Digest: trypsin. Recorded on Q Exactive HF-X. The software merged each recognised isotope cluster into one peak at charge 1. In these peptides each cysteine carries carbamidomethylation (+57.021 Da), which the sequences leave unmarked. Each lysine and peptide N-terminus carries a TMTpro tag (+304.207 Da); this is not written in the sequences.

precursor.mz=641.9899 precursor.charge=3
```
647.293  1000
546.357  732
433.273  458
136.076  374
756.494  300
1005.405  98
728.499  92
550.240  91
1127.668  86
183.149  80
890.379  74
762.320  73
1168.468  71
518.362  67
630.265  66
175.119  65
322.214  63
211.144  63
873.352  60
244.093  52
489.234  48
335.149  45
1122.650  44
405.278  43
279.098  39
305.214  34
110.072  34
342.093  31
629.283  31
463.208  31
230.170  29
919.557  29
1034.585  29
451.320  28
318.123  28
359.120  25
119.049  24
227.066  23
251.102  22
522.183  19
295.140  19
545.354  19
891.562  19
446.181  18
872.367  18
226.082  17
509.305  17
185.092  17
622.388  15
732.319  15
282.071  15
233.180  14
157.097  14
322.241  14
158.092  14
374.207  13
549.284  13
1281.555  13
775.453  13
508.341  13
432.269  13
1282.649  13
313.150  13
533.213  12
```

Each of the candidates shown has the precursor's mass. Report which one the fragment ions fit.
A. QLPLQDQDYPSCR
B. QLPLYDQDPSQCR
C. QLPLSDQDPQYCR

(B)
Matching b and y ions: 7 for A, 15 for B and 7 for C.

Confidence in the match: high
Annotated peaks: 136.076: Imm-Y, 157.097: int PS-CO, 158.092: y1-NH3, 175.119: y1, 183.149: int LP-CO, 185.092: int PS, 211.144: int LP, 244.093: int DQ, 251.102: int YD-CO, 279.098: int YD, 295.140: int PSQ-H2O, 305.214: tag ion, 313.150: int PSQ, 318.123: y2-NH3, 335.149: y2, 359.120: int DQD, 374.207: int PLY, 405.278: a1, 433.273: b1, 446.181: y3-NH3, 463.208: y3, 489.234: int PLYD, 518.362: a2, 522.183: int YDQD, 533.213: y4-NH3, 546.357: b2, 550.240: y4, 629.283: y5-H2O, 630.265: y5-NH3, 647.293: y5, 728.499: a4, 732.319: int PLYDQD, 756.494: b4, 762.320: y6, 872.367: y7-H2O, 873.352: y7-NH3, 890.379: y7, 891.562: a5, 919.557: b5, 1005.405: y8, 1034.585: b6, 1168.468: y9, 1281.555: y10